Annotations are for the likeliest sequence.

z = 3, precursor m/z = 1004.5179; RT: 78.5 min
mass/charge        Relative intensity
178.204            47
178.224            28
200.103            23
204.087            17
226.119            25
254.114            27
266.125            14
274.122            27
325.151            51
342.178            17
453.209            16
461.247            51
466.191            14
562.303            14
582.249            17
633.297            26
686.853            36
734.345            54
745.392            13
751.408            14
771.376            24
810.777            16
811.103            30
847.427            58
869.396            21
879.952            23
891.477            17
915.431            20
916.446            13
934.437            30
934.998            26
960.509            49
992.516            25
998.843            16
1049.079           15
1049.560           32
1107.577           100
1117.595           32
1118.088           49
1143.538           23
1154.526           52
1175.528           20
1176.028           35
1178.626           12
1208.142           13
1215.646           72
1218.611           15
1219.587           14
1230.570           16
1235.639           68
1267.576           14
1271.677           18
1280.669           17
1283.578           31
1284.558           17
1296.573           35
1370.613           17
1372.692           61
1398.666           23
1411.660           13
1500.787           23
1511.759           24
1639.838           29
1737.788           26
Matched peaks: no ion series assigned
Sequence: none found
Precursor neutral mass: 3010.532 Da

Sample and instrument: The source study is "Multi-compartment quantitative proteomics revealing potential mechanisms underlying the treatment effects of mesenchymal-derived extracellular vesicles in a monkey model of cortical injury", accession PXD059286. The analysed material came from Macaca mulatta. Aged female rhesus monkeys received a cortical injury to the hand area of primary motor cortex and were given intravenous vehicle (PBS) or mesenchymal stromal cell-derived extracellular vesicles; brain tissue, CSF and plasma proteomes were profiled over time. These runs are depleted plasma collected 14 days after injury, before the second infusion, from six monkeys. Recorded for this sample: material: depleted plasma; health: cortical injury of primary motor cortex; time: 14 days after injury (before second infusion). The proteins had been digested by trypsin. The peptide ions were fragmented by HCD; the mass spectrometer was Orbitrap Fusion Lumos.